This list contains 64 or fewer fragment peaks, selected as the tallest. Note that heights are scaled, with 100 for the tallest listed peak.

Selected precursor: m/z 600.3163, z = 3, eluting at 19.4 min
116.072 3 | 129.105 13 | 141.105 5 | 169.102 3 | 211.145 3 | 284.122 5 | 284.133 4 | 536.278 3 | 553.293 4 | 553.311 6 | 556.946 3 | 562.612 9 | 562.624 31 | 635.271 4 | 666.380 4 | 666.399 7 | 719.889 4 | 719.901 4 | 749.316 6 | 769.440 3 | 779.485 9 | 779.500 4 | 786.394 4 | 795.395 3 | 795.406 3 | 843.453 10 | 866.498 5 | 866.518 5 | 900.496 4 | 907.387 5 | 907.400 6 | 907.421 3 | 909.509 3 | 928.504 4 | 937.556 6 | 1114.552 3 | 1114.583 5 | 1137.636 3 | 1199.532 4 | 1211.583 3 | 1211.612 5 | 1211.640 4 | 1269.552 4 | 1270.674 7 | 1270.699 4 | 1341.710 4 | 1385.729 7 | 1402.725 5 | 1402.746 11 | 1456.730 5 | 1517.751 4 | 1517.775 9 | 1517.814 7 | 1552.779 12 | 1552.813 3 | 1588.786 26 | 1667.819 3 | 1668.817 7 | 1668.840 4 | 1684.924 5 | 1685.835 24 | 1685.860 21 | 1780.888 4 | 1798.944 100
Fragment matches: 635.271: y6, 749.316: y7, 907.400: y9, 1402.746: y13, 1517.775: y14, 1588.786: y15, 1685.860: y16, 562.624: y16^3, 211.145: b2, 666.399: b6, 779.485: b7, 1385.729: y13-17, 786.394: y15-17^2, 1668.840: y16-17, 1798.944: precursor, 284.122: internal PAD, 553.311: internal PADLR
Likeliest peptide: IPADLRIISANGCKVDN
Confidence: 90%
Molecular formula: C76H131N23O25S; Monoisotopic mass: 1797.9407 Da; Matched intensity: 52%; Bond coverage: 9 of 16; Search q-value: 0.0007; Protein match: Sodium/potassium-transporting ATPase subunit alpha-1 (ATP1A1, P05023); Position in protein: 199-215; Taxon: Homo sapiens

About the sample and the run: Sampled organism(s): Homo sapiens. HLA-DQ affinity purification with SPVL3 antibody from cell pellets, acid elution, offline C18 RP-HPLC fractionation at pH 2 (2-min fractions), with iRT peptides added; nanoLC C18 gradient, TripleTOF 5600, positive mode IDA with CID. Conditions of this sample: run type: fraction series; strain: IHW09084; material: HLA-homozygous B lymphoblastoid cells; medium: RPMI with 15% fetal bovine serum and sodium pyruvate; extract: HLA-DQ-bound peptides (SPVL3 antibody affinity eluate); fraction: RP-HPLC fraction 21. Enzyme: none (no digestion step). The instrument was TripleTOF 5600.